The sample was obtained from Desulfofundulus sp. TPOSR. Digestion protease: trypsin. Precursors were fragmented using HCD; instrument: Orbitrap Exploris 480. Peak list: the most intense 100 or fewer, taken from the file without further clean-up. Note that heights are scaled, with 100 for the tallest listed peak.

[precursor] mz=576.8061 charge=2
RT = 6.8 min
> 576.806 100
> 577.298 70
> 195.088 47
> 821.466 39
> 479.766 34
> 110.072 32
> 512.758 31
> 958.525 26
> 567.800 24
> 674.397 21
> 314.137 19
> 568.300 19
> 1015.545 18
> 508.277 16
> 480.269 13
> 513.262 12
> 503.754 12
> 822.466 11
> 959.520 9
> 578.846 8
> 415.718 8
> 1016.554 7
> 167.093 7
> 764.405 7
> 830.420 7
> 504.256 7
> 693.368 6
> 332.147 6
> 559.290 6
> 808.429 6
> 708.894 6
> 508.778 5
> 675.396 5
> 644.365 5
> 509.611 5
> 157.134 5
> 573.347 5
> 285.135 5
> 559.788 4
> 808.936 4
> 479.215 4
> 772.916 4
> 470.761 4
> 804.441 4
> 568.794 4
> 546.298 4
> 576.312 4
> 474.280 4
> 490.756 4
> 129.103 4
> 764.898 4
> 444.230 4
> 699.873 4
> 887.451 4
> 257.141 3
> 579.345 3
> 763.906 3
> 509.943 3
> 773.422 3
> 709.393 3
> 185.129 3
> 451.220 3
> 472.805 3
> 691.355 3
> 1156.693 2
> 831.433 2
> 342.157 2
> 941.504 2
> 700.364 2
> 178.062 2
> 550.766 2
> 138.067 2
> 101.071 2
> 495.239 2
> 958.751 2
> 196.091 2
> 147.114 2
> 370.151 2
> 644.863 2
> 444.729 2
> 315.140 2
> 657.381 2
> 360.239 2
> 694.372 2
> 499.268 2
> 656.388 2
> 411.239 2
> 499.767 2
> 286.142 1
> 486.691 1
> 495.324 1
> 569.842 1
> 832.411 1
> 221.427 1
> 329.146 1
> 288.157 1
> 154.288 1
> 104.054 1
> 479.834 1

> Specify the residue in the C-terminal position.
Lysine (K)

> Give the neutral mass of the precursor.
Take the m/z, subtract 1.00728, multiply what remains by 2, and you get 1151.598 Da.

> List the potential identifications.
HGHFTVNGRK
Estimated probability: 0.99

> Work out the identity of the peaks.
imm. H: 110.072
y1-H2O: 129.103
y1: 147.114
a2: 167.093
b2: 195.088
b2 13C: 196.091
internal HF-CO: 257.141
internal HF: 285.135
b3-H2O: 314.137
b3-H2O 13C: 315.140
b3: 332.147
internal GHF: 342.157
y3: 360.239
y7^2: 411.239
a4: 451.220
y8-H2O^2: 470.761
y4: 474.280
b4: 479.215
y8^2: 479.766
y8^2 13C: 480.269
b9-NH3^2: 495.239
y9-H2O^2: 499.268
y9-H2O^2 13C: 499.767
b9^2: 503.754
b9^2 13C: 504.256
y9^2: 508.277
y9^2 13C: 508.778
parent-H2O^2: 567.800
parent-H2O^2 13C: 568.300
y5: 573.347
parent^2: 576.806
y6-H2O: 656.388
y6: 674.397
y6 13C: 675.396
y7-NH3: 804.441
y7: 821.466
y7 13C: 822.466
y8-NH3: 941.504
y8: 958.525
y8 13C: 959.520
y9: 1015.545
y9 13C: 1016.554